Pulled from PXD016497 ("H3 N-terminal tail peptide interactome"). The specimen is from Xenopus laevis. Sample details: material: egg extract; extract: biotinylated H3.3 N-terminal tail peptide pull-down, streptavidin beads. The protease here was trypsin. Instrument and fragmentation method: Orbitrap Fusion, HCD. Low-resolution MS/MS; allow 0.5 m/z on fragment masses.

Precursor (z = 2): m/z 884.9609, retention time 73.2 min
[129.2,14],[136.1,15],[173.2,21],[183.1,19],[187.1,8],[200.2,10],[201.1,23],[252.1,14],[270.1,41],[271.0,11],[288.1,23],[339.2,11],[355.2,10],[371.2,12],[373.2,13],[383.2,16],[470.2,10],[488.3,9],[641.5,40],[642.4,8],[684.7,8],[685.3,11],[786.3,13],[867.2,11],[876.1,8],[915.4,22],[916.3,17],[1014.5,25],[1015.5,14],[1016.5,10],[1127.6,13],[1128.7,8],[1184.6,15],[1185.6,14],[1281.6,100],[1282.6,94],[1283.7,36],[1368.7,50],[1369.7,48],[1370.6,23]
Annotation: 136.1 (imm Y); 173.2 (a2); 183.1 (b2-H2O); 201.1 (b2); 270.1 (b3-H2O); 288.1 (b3); 373.2 (a4); 383.2 (b4-H2O); 470.2 (b5-H2O); 488.3 (b5); 641.5 (y11²⁺); 684.7 (y12²⁺); 685.3 (y5); 786.3 (y6); 876.1 (precursor-H2O²⁺); 915.4 (y7); 1014.5 (y8); 1015.5 (y8+i); 1127.6 (y9); 1128.7 (y9+i); 1184.6 (y10); 1185.6 (y10+i); 1281.6 (y11); 1282.6 (y11+i); 1368.7 (y12); 1369.7 (y12+i)
Proposed peptide: VTSISPGLVETEFAYR (99%)
Modified residues: none
Elemental formula: C80H125N19O26
Protein: Dehydrogenase/reductase SDR family member 11 (dhrs11.S, A0A974DIQ6)
Position in protein: 188-203
Species: Xenopus laevis
Precursor neutral mass: 1767.907 Da
Residues whose order the peaks leave open: V1-T2, E12-R16